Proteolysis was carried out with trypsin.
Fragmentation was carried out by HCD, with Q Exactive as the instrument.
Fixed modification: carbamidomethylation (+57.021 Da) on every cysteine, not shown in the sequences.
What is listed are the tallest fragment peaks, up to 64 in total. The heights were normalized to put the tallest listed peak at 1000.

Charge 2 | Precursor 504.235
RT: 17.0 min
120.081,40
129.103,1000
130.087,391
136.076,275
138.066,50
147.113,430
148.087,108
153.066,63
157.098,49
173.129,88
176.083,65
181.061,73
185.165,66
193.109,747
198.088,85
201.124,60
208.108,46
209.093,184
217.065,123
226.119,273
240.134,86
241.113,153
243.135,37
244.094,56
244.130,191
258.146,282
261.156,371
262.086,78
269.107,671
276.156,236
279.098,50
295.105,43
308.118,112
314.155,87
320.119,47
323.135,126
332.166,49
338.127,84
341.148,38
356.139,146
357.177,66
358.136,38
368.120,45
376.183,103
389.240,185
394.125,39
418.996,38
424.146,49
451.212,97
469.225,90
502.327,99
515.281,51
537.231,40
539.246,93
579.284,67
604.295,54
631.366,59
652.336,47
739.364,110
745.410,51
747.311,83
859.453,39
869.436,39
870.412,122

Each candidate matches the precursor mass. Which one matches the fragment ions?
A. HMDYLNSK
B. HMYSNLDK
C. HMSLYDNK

Pick C, HMSLYDNK. Count the b and y ions that match: 4 for A, 4 for B and 11 for C.

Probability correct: 99%
Fragment matches: y1-18 (129.103), y1-17 (130.087), immonium Y (136.076), y1 (147.113), a2 (241.113), y2-17 (244.130), y2 (261.156), b2 (269.107), int MSL-18 (314.155), int MSL (332.166), b3-18 (338.127), b3 (356.139), y3 (376.183), b4-18 (451.212), b4 (469.225), y4 (539.246), y5 (652.336), y6 (739.364), b6 (747.311), y7 (870.412)